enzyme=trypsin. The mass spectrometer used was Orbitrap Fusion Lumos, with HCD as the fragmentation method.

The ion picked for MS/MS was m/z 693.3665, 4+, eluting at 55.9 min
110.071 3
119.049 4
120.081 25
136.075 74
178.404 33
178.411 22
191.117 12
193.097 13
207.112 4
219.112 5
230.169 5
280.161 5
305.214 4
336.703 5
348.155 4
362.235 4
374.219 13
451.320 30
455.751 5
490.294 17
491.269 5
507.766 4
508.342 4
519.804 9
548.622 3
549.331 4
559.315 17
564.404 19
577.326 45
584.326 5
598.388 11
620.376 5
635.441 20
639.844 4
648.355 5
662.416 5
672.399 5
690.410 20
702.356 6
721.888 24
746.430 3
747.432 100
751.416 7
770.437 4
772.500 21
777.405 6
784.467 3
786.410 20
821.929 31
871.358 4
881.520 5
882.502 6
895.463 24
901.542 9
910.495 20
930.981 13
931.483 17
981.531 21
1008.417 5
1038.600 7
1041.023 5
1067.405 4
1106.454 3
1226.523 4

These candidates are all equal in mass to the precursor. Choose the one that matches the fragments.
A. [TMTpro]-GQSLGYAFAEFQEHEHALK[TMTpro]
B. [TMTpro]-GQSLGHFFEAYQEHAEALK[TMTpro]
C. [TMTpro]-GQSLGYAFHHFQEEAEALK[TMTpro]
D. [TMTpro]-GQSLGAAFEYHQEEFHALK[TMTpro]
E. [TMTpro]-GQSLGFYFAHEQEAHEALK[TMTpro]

Answer: A

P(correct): 99%
Identified fragments:
m/z 110.071: imm H
m/z 120.081: imm F
m/z 136.075: imm Y
m/z 191.117: int. AF-CO
m/z 219.112: int. AF
m/z 305.214: intact tag
m/z 348.155: int. FAE
m/z 362.235: b_1+
m/z 451.320: y_1+
m/z 490.294: b_2+
m/z 519.804: y_6++
m/z 549.331: a_3+
m/z 559.315: b_3-H2O+
m/z 564.404: y_2+
m/z 577.326: b_3+
m/z 584.326: y_7++
m/z 635.441: y_3+
m/z 639.844: y_8-NH3++
m/z 648.355: y_8++
m/z 662.416: a_4+
m/z 672.399: b_4-H2O+
m/z 690.410: b_4+
m/z 721.888: y_9++
m/z 747.432: b_5+
m/z 772.500: y_4+
m/z 777.405: y_10-H2O++
m/z 786.410: y_10++
m/z 821.929: y_11++
m/z 882.502: a_6+
m/z 895.463: y_12++
m/z 901.542: y_5+
m/z 910.495: b_6+
m/z 930.981: y_13++
m/z 931.483: y_13++ iso1
m/z 981.531: b_7+
m/z 1038.600: y_6+
m/z 1041.023: y_15++